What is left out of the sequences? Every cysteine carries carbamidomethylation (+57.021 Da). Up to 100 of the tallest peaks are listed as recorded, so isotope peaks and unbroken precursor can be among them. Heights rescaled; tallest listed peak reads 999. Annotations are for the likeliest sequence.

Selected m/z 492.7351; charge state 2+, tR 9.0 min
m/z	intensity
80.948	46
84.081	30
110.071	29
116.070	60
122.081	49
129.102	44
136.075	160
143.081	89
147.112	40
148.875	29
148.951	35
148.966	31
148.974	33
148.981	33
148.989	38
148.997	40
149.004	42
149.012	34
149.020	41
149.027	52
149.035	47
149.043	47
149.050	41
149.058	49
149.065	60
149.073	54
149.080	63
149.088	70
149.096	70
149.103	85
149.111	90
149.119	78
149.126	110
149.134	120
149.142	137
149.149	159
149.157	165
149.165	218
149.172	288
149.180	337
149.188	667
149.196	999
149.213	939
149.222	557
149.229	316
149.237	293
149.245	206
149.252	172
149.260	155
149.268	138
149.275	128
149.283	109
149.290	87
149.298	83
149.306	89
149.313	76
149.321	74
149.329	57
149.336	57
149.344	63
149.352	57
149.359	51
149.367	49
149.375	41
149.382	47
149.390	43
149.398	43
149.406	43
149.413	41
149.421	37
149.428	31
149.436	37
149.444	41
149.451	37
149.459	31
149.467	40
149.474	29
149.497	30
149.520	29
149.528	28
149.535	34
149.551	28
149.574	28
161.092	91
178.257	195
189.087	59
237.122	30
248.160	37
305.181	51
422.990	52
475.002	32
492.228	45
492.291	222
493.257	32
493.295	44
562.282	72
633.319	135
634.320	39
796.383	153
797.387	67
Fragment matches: 147.112 is y1; 305.181 is y3; 562.282 is y5; 633.319 is y6; 796.383 is y7; 189.087 is b2; 129.102 is y1-H2O; 161.092 is a2; 84.081 is imm. K-NH3; 136.075 is imm. Y; 634.320 is y6 isotope; 797.387 is y7 isotope
Likeliest peptide: STYAEQTGK
Assignment confidence: 0.85
Could also be: other [0.15]
Modifications: none | Elemental formula: C41H65N11O17 | Share of listed intensity explained: 9% | Cleavages seen: 5 of 8 | Protein match: Acyl-CoA dehydrogenase family member 10 (ACAD10, Q6JQN1) | Protein's organism: Homo sapiens | Measured neutral mass: 983.456 Da | Peptide ends: one end was not made by the enzyme

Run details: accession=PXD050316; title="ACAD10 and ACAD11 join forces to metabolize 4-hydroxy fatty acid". The specimen is from Homo sapiens. HA/SBP-tagged ACAD10 affinity-purified from HepG2 lysate with anti-HA or streptavidin beads; S-Trap digestion with trypsin/LysC; nano-LC reversed-phase C18 gradient; Orbitrap Fusion Lumos DDA with HCD, Orbitrap MS1/MS2; Proteome Discoverer Sequest search. Protease for the digest: trypsin. Mass spectrometer Orbitrap Fusion Lumos, fragmentation HCD.